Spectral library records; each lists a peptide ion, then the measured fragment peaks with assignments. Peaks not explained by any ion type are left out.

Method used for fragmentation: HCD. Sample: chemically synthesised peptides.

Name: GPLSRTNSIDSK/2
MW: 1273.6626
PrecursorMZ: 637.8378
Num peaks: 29
127.087 3 a_2
129.102 15 y_1-18
130.086 4 y_1-17
147.113 14 y_1
155.081 5 b_2
216.134 9 y_2-18
234.145 100 y_2
268.165 3 b_3
331.163 3 y_3-18
349.171 19 y_3
462.252 3 y_4
504.264 3 y_9(2+)
511.303 3 b_5
521.272 6 b_10(2+)
549.290 4 y_5
564.783 2 b_11(2+)
609.321 4 y_11(2+)
628.834 61 precursor-18(2+)
726.388 5 b_7
764.390 3 y_7
813.416 5 b_8
898.512 5 a_9
926.505 19 b_9
990.482 2 y_9-17
1007.518 4 y_9
1024.516 2 b_10-17
1041.532 88 b_10
1110.569 2 b_11-18
1128.563 13 b_11
Confidence in the match: 99%

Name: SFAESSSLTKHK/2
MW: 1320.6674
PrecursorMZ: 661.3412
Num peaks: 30
129.102 9 y_1-18
130.086 5 y_1-17
147.113 13 y_1
201.087 12 int AE
207.113 74 a_2
235.107 62 b_2
266.160 11 y_2-18
284.172 30 y_2
306.144 38 b_3
407.192 7 a_4
412.268 8 y_3
435.188 16 b_4
499.763 7 y_9-18(2+)
508.774 15 y_9(2+)
513.314 11 y_4
535.285 11 y_10-18(2+)
544.290 68 y_10(2+)
588.289 6 b_11(2+)
617.822 14 y_11(2+)
626.402 8 y_5
652.335 100 precursor-18(2+)
713.430 18 y_6
800.462 23 y_7
869.487 4 y_8-18
887.492 56 y_8
998.531 6 y_9-18
1016.540 32 y_9
1069.562 6 y_10-18
1087.574 50 y_10
1157.561 14 b_11-18
Confidence in the match: 99%

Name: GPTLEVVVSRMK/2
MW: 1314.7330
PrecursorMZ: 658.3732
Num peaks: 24
127.087 35 a_2
129.102 70 y_1-18
130.086 12 y_1-17
147.112 18 y_1
155.081 42 b_2
187.143 12 int TL-28
215.139 14 int TL
228.134 11 a_3
238.118 49 b_3-18
243.134 16 int LE
256.129 61 b_3
351.202 13 b_4-18
480.245 12 b_5-18
504.258 14 y_4-17
521.286 29 y_4
620.355 44 y_5
702.395 11 y_6-17
719.423 93 y_6
818.491 95 y_7
929.528 12 y_8-18
930.515 11 y_8-17
947.533 100 y_8
1060.620 37 y_9
1161.667 28 y_10
Confidence in the match: 99%

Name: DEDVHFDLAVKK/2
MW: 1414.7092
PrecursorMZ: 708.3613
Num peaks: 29
110.071 23 H immonium
129.102 100 y_1-18
130.086 15 y_1-17
147.113 34 y_1
217.082 12 a_2
228.170 11 int VK
237.134 7 int VH
245.076 22 b_2
257.196 10 y_2-18
275.207 43 y_2
360.103 58 b_3
374.275 10 y_3
400.160 8 int HFD
445.314 7 y_4
479.280 39 y_8(2+)
528.813 20 y_9(2+)
558.396 18 y_5
568.234 14 a_5
586.327 13 y_10(2+)
596.230 30 b_5
650.851 9 y_11(2+)
673.425 14 y_6
743.299 14 b_6
820.494 37 y_7
858.326 28 b_7
957.553 37 y_8
971.408 24 b_8
1042.447 52 b_9
1141.517 25 b_10
Confidence in the match: 99%

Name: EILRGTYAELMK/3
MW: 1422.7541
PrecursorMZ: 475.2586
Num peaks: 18
129.102 17 y_1-18
130.086 7 y_1-17
136.076 45 Y immonium
147.113 18 y_1
215.139 14 a_2
247.658 7 b_4-18(2+)
278.153 12 y_2
314.171 7 int AEL
377.695 6 y_6(2+)
391.237 13 y_3
494.310 9 b_4-18
520.276 26 y_4
534.779 24 y_9(2+)
551.332 15 b_5-18
591.318 100 y_5
652.377 37 b_6-18
754.379 29 y_6
815.439 16 b_7-18
Confidence in the match: 99%